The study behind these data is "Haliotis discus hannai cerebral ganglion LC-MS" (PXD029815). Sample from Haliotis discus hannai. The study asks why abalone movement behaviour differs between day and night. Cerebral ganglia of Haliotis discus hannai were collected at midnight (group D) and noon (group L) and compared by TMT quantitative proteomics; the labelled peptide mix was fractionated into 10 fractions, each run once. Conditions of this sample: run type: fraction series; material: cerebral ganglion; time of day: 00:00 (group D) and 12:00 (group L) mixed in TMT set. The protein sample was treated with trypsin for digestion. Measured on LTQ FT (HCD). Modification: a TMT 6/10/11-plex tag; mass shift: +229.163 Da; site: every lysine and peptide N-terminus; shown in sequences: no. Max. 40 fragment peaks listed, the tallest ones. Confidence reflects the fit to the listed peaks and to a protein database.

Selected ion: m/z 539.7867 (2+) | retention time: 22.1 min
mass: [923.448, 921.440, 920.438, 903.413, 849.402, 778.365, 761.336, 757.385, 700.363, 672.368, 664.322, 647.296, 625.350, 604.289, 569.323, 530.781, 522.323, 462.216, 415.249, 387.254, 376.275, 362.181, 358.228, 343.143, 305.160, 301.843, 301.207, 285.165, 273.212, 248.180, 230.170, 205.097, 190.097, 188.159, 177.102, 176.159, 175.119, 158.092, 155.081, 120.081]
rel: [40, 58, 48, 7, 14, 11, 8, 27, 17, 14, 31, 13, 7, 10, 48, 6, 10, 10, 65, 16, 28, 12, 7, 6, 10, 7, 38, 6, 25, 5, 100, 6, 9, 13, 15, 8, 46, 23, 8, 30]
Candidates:
1) ANPGMGFR [0.99]
Mods: only the fixed ones; Elemental formula: C44[13C]4H76N13[15N]O12S; Mass error: -0.4 ppm; Backbone bonds with an ion: 6 of 7; Source protein: Sodium/potassium-transporting ATPase subunit beta (A0A386IQA0); Position in protein: 80-87
Annotation: 120.081 (F immonium), 155.081 (PG internal), 158.092 (y1-NH3), 175.119 (y1), 177.102 (GF-CO internal), 205.097 (GF internal), 230.170 (whole tag), 273.212 (a1), 301.207 (b1), 305.160 (y2-NH3), 343.143 (PGMG internal), 362.181 (y3-NH3), 387.254 (a2), 415.249 (b2), 530.781 (parent-H2O²⁺), 569.323 (b4), 647.296 (y6-NH3), 664.322 (y6), 672.368 (a5), 700.363 (b5), 757.385 (b6), 761.336 (y7-NH3), 778.365 (y7)